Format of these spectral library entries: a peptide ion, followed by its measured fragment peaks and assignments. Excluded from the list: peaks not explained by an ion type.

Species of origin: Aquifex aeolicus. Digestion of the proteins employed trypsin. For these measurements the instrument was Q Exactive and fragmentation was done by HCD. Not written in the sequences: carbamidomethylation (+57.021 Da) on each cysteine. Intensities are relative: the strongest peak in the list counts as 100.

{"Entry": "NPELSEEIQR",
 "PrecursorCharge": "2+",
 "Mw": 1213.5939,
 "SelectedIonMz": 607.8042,
 "mass": [175.119, 184.108, 195.076, 199.108, 201.124, 212.103, 227.103, 286.151, 303.177, 323.135, 324.119, 340.185, 341.145, 371.193, 416.261, 437.205, 454.229, 527.290, 541.778, 545.305, 550.784, 598.802, 599.296, 656.333, 674.346, 743.372, 761.378, 856.457, 874.463, 985.496, 1003.505, 1100.564],
 "relInt": [13, 9, 22, 11, 3, 31, 20, 4, 10, 5, 21, 7, 27, 4, 11, 6, 4, 3, 5, 17, 25, 5, 5, 4, 27, 6, 100, 4, 82, 16, 32, 3],
 "ann": ["y1", "a2", "b2-17", "int PE-28", "int LS", "b2", "int PE", "y2-17", "y2", "b3-18", "b3-17", "int PEL", "b3", "int EIQ", "y3", "b4-17", "b4", "y4-18", "y9-18^2", "y4", "y9^2", "p-18^2", "p-17^2", "y5-18", "y5", "y6-18", "y6", "y7-18", "y7", "y8-18", "y8", "y9"]}
Certainty: high

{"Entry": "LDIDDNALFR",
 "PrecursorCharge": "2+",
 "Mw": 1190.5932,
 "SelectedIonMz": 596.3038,
 "mass": [175.119, 201.123, 229.118, 301.113, 305.160, 314.207, 322.187, 342.203, 344.145, 345.102, 416.140, 418.245, 435.271, 457.228, 482.249, 506.308, 603.323, 620.351, 718.353, 735.378, 832.393, 833.381, 850.405, 945.476, 946.465, 963.488, 1060.503, 1061.498, 1078.515],
 "relInt": [11, 37, 40, 1, 3, 1, 14, 1, 4, 1, 4, 2, 10, 2, 2, 11, 1, 30, 2, 42, 2, 6, 100, 2, 2, 56, 2, 4, 43],
 "ann": ["y1", "a2", "b2", "int DNA", "y2-17", "a3", "y2", "b3", "int DID", "int DDN", "int DDNA", "y3-17", "y3", "b4", "y8^2", "y4", "y5-17", "y5", "y6-17", "y6", "y7-18", "y7-17", "y7", "y8-18", "y8-17", "y8", "y9-18", "y9-17", "y9"]}
Certainty: high

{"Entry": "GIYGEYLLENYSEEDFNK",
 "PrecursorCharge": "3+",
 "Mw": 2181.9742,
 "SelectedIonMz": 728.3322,
 "mass": [171.113, 261.156, 334.175, 350.134, 357.175, 408.224, 463.219, 520.235, 523.249, 652.293, 683.302, 781.335, 796.387, 868.368, 1031.432, 1128.447, 1145.474, 1274.519, 1387.601],
 "relInt": [28, 26, 10, 53, 11, 25, 19, 11, 24, 32, 14, 39, 17, 100, 29, 10, 34, 22, 18],
 "ann": ["b2", "y2", "b3", "int YGE", "int LEN", "y3", "int IYGE", "b5", "y4", "y5", "b6", "y6", "b7", "y7", "y8", "y9-17", "y9", "y10", "y11"]}
Certainty: high

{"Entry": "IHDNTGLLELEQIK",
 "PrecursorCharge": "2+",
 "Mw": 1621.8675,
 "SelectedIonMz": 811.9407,
 "mass": [223.155, 251.150, 253.093, 260.198, 338.183, 366.176, 370.245, 517.300, 581.272, 630.380, 638.292, 746.392, 746.888, 751.370, 755.399, 759.425, 802.936, 803.433, 864.466, 872.517, 993.490, 1042.609, 1143.675, 1235.634, 1257.710, 1355.717, 1363.685, 1372.730],
 "relInt": [23, 100, 15, 17, 15, 28, 9, 15, 12, 21, 11, 11, 18, 18, 71, 21, 9, 24, 10, 18, 24, 31, 13, 12, 28, 12, 9, 97],
 "ann": ["a2", "b2", "int HD", "y2", "a3", "b3", "y3-18", "y4", "b5", "y5", "b6", "y13-18^2", "y13-17^2", "b7", "y13^2", "y6", "p-18^2", "p-17^2", "b8", "y7", "b9", "y9", "y10", "b11", "y11", "y12-17", "b12", "y12"]}
Certainty: high